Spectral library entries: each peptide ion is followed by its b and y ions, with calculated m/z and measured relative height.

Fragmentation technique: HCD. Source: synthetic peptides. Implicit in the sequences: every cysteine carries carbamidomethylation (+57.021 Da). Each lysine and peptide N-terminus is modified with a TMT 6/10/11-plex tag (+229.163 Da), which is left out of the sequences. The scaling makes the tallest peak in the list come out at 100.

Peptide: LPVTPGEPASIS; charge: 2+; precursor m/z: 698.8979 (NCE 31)
mz:219.134 int:3.0 = y(2)
mz:306.166 int:1.0 = y(3)
mz:343.254 int:13.0 = b(1)
mz:474.256 int:14.0 = y(5)
mz:539.375 int:13.0 = b(3)
mz:640.423 int:61.0 = b(4)
mz:757.373 int:4.0 = y(8)
mz:794.497 int:6.0 = b(6)
mz:858.420 int:1.0 = y(9)
mz:923.540 int:100.0 = b(7)
mz:1091.630 int:6.0 = b(9)
mz:1178.662 int:7.0 = b(10)

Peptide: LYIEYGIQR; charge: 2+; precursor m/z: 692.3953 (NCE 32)
mz:175.119 int:72.0 = y(1)
mz:303.178 int:8.0 = y(2)
mz:343.254 int:80.0 = b(1)
mz:506.318 int:46.0 = b(2)
mz:619.402 int:28.0 = b(3)
mz:636.346 int:70.0 = y(5)
mz:748.444 int:73.0 = b(4)
mz:765.389 int:15.0 = y(6)
mz:878.473 int:41.0 = y(7)
mz:911.508 int:38.0 = b(5)
mz:968.529 int:87.0 = b(6)
mz:1041.536 int:100.0 = y(8)
mz:1081.613 int:49.0 = b(7)
mz:1209.672 int:26.0 = b(8)

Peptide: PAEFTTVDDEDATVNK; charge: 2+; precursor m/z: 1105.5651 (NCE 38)
mz:327.223 int:4.0 = b(1)
mz:376.276 int:58.0 = y(1)
mz:398.260 int:48.0 = b(2)
mz:490.319 int:73.0 = y(2)
mz:527.303 int:100.0 = b(3)
mz:589.387 int:27.0 = y(3)
mz:674.371 int:38.0 = b(4)
mz:690.435 int:20.0 = y(4)
mz:761.472 int:44.0 = y(5)
mz:775.419 int:29.0 = b(5)
mz:876.466 int:32.0 = b(6)
mz:975.535 int:11.0 = b(7)
mz:1005.541 int:13.0 = y(7)
mz:1090.562 int:19.0 = b(8)
mz:1120.568 int:12.0 = y(8)
mz:1205.589 int:15.0 = b(9)
mz:1235.595 int:7.0 = y(9)
mz:1334.664 int:7.0 = y(10)
mz:1435.711 int:4.0 = y(11)
mz:1449.658 int:11.0 = b(11)
mz:1520.695 int:3.0 = b(12)
mz:1536.759 int:4.0 = y(12)
mz:1621.743 int:3.0 = b(13)
mz:1683.828 int:1.0 = y(13)

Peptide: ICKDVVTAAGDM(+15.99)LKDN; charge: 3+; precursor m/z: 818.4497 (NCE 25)
mz:343.254 int:7.0 = b(1)
mz:430.775 int:5.6 = b(3)++
mz:488.289 int:87.3 = b(4)++
mz:519.260 int:4.2 = y(7)++
mz:537.823 int:33.8 = b(5)++
mz:554.779 int:9.9 = y(8)++
mz:587.357 int:70.4 = b(6)++
mz:590.297 int:5.6 = y(9)++
mz:605.346 int:14.1 = y(3)
mz:637.881 int:42.3 = b(7)++
mz:673.399 int:63.4 = b(8)++
mz:708.918 int:100.0 = b(9)++
mz:718.430 int:8.4 = y(4)
mz:737.429 int:28.2 = b(10)++
mz:794.942 int:63.4 = b(11)++
mz:865.465 int:16.9 = y(5)
mz:868.460 int:12.7 = b(12)++
mz:925.002 int:7.0 = b(13)++
mz:980.492 int:7.0 = y(6)
mz:1037.513 int:21.1 = y(7)
mz:1056.047 int:4.2 = y(15)++
mz:1108.551 int:14.1 = y(8)
mz:1173.707 int:4.2 = b(6)
mz:1179.588 int:8.4 = y(9)
mz:1280.635 int:7.0 = y(10)

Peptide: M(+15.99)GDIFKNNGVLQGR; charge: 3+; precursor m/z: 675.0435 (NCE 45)
mz:175.119 int:100.0 = y(1)
mz:232.140 int:40.0 = y(2)
mz:360.199 int:32.0 = y(3)
mz:377.206 int:4.0 = b(1)
mz:473.283 int:36.0 = y(4)
mz:549.254 int:16.0 = b(3)
mz:572.352 int:13.0 = y(5)
mz:583.836 int:2.0 = b(6)++
mz:607.862 int:9.0 = y(9)++
mz:629.373 int:40.0 = y(6)
mz:640.857 int:3.0 = b(7)++
mz:662.338 int:6.0 = b(4)
mz:681.396 int:21.0 = y(10)++
mz:726.389 int:26.0 = b(9)++
mz:737.938 int:19.0 = y(11)++
mz:743.416 int:34.0 = y(7)
mz:795.452 int:6.0 = y(12)++
mz:823.962 int:18.0 = y(13)++
mz:857.459 int:44.0 = y(8)
mz:1214.717 int:8.0 = y(9)
mz:1361.785 int:6.0 = y(10)

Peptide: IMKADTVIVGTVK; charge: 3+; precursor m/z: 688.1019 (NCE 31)
mz:343.254 int:4.0 = b(1)
mz:376.276 int:26.0 = y(1)
mz:475.344 int:11.0 = y(2)
mz:509.312 int:79.0 = b(5)++
mz:559.836 int:12.0 = b(6)++
mz:576.392 int:12.0 = y(3)
mz:609.370 int:51.0 = b(7)++
mz:633.413 int:43.0 = y(4)
mz:665.912 int:100.0 = b(8)++
mz:715.446 int:54.0 = b(9)++
mz:732.482 int:25.0 = y(5)
mz:743.957 int:18.0 = b(10)++
mz:794.481 int:7.0 = b(11)++
mz:844.015 int:5.0 = b(12)++
mz:845.566 int:15.0 = y(6)
mz:860.526 int:8.0 = y(12)++
mz:1045.682 int:16.0 = y(8)
mz:1217.733 int:3.0 = b(7)

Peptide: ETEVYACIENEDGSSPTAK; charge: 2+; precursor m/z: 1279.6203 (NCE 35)
mz:359.213 int:36.0 = b(1)
mz:376.276 int:78.0 = y(1)
mz:447.313 int:32.0 = y(2)
mz:460.260 int:17.0 = b(2)
mz:548.361 int:6.0 = y(3)
mz:589.303 int:100.0 = b(3)
mz:645.413 int:94.0 = y(4)
mz:688.371 int:84.0 = b(4)
mz:732.445 int:35.0 = y(5)
mz:819.477 int:10.0 = y(6)
mz:851.435 int:77.0 = b(5)
mz:876.499 int:78.0 = y(7)
mz:922.472 int:53.0 = b(6)
mz:991.526 int:28.0 = y(8)
mz:1082.503 int:38.0 = b(7)
mz:1120.568 int:17.0 = y(9)
mz:1195.587 int:19.0 = b(8)
mz:1234.611 int:31.0 = y(10)
mz:1324.629 int:28.0 = b(9)
mz:1363.654 int:19.0 = y(11)
mz:1476.738 int:9.0 = y(12)
mz:1567.715 int:7.0 = b(11)
mz:1636.769 int:18.0 = y(13)
mz:1682.742 int:19.0 = b(12)
mz:1707.806 int:13.0 = y(14)
mz:1870.869 int:11.0 = y(15)

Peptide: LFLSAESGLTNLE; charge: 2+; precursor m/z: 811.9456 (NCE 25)
mz:148.060 int:9.7 = y(1)
mz:261.145 int:87.1 = y(2)
mz:343.254 int:9.7 = b(1)
mz:375.187 int:38.7 = y(3)
mz:476.235 int:45.2 = y(4)
mz:490.323 int:12.9 = b(2)
mz:589.319 int:3.2 = y(5)
mz:603.407 int:38.7 = b(3)
mz:646.341 int:6.5 = y(6)
mz:690.439 int:29.0 = b(4)
mz:733.373 int:9.7 = y(7)
mz:761.476 int:38.7 = b(5)
mz:890.518 int:87.1 = b(6)
mz:977.551 int:45.2 = b(7)
mz:1034.572 int:100.0 = b(8)
mz:1147.656 int:90.3 = b(9)
mz:1248.704 int:41.9 = b(10)
mz:1362.747 int:19.4 = b(11)

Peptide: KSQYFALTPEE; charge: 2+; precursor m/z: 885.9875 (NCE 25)
mz:277.103 int:3.0 = y(2)
mz:374.156 int:61.0 = y(3)
mz:475.203 int:15.0 = y(4)
mz:556.829 int:8.0 = b(5)++
mz:587.428 int:2.0 = b(1)
mz:592.347 int:22.0 = b(6)++
mz:648.889 int:44.0 = b(7)++
mz:699.413 int:100.0 = b(8)++
mz:802.519 int:2.0 = b(3)
mz:812.461 int:9.0 = b(10)++
mz:965.582 int:2.0 = b(4)
mz:1112.651 int:4.0 = b(5)
mz:1183.688 int:6.0 = b(6)
mz:1296.772 int:9.0 = b(7)
mz:1397.819 int:19.0 = b(8)

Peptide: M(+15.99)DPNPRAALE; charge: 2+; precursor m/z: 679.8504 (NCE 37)
mz:148.060 int:2.0 = y(1)
mz:261.145 int:4.0 = y(2)
mz:377.206 int:2.0 = b(1)
mz:478.745 int:1.0 = b(6)++
mz:492.233 int:17.0 = b(2)
mz:549.782 int:1.0 = b(8)++
mz:606.324 int:2.0 = b(9)++
mz:656.373 int:8.0 = y(6)
mz:703.328 int:7.0 = b(4)
mz:867.468 int:100.0 = y(8)
mz:982.495 int:4.0 = y(9)

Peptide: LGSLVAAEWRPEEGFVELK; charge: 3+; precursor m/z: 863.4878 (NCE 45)
mz:343.254 int:73.0 = b(1)
mz:376.276 int:87.0 = y(1)
mz:400.276 int:44.0 = b(2)
mz:487.308 int:100.0 = b(3)
mz:489.360 int:46.0 = y(2)
mz:600.392 int:97.0 = b(4)
mz:618.402 int:26.0 = y(3)
mz:699.460 int:79.0 = b(5)
mz:717.471 int:11.0 = y(4)
mz:770.497 int:55.0 = b(6)
mz:841.534 int:24.0 = b(7)
mz:864.539 int:15.0 = y(5)
mz:921.561 int:8.0 = y(6)
mz:970.577 int:27.0 = b(8)
mz:1051.578 int:5.0 = y(16)++
mz:1123.605 int:3.0 = y(18)++
mz:1156.656 int:6.0 = b(9)
mz:1276.699 int:6.0 = y(9)

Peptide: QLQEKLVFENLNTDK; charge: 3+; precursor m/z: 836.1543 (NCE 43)
mz:120.081 int:8.0 = immonium F
mz:358.229 int:83.0 = b(1)
mz:376.276 int:100.0 = y(1)
mz:471.313 int:29.0 = b(2)
mz:491.303 int:19.0 = y(2)
mz:543.340 int:56.0 = b(5)++
mz:592.350 int:17.0 = y(3)
mz:599.371 int:31.0 = b(3)
mz:599.882 int:41.0 = b(6)++
mz:649.416 int:23.0 = b(7)++
mz:706.393 int:18.0 = y(4)
mz:711.396 int:2.0 = y(10)++
mz:722.950 int:10.0 = b(8)++
mz:728.414 int:29.0 = b(4)
mz:787.471 int:7.0 = b(9)++
mz:819.477 int:6.0 = y(5)
mz:844.493 int:9.0 = b(10)++
mz:933.520 int:7.0 = y(6)
mz:1062.563 int:4.0 = y(7)
mz:1085.672 int:6.0 = b(5)
mz:1198.756 int:3.0 = b(6)
mz:1209.631 int:4.0 = y(8)
mz:1297.824 int:2.0 = b(7)

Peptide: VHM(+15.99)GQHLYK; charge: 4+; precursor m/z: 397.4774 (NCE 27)
mz:233.652 int:18.0 = b(2)++
mz:270.173 int:3.0 = y(2)++
mz:307.170 int:4.0 = b(3)++
mz:312.495 int:9.0 = b(6)+++
mz:326.715 int:6.0 = y(3)++
mz:329.239 int:14.0 = b(1)
mz:335.681 int:2.0 = b(4)++
mz:350.190 int:4.0 = b(7)+++
mz:374.537 int:3.0 = y(7)+++
mz:376.276 int:63.0 = y(1)
mz:395.245 int:6.0 = y(4)++
mz:399.710 int:12.0 = b(5)++
mz:466.298 int:12.0 = b(2)
mz:468.240 int:64.0 = b(6)++
mz:487.785 int:16.0 = y(6)++
mz:524.782 int:4.0 = b(7)++
mz:539.339 int:100.0 = y(2)
mz:561.302 int:14.0 = y(7)++
mz:652.423 int:11.0 = y(3)
mz:670.354 int:2.0 = b(4)
mz:798.413 int:8.0 = b(5)